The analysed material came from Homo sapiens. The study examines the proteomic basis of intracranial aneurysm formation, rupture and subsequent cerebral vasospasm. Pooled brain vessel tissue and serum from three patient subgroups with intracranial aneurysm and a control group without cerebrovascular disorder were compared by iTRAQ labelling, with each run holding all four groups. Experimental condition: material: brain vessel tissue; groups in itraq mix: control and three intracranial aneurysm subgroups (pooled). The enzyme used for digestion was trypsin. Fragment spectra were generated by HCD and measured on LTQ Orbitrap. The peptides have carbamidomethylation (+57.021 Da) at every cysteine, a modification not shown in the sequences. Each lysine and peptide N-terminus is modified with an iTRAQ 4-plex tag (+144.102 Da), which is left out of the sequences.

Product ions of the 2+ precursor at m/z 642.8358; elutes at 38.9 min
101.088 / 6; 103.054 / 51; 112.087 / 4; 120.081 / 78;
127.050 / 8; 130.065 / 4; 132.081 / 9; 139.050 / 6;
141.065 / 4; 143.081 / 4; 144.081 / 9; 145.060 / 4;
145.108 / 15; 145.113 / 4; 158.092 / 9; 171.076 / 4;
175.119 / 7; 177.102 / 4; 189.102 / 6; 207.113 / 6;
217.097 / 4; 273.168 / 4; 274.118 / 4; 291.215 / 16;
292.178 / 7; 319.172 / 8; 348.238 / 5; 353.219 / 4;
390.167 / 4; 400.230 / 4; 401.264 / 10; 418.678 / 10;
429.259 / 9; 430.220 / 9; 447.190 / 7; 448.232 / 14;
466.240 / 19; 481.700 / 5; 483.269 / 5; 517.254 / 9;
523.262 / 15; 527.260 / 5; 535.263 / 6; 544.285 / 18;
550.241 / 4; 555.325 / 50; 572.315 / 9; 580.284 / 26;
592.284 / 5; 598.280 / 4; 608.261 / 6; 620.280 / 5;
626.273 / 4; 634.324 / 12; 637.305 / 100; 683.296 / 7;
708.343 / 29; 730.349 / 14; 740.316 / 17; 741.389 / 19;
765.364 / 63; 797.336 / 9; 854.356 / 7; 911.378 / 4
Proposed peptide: QGVDADIN[Ammonia-loss]GLR
P(correct): 45%
Next best: -
Explained peaks: 555.33 [y5] | 741.39 [y7] | 544.29 [b4] | 145.11 [tag ion] | 730.35 [b6] | 634.32 [precursor-NH3++] | 401.26 [a3] | 158.09 [y1-NH3] | 429.26 [b3] | 175.12 [y1] | 527.26 [b4-NH3] | 112.09 [imm(R-NH3)] | 273.17 [b1]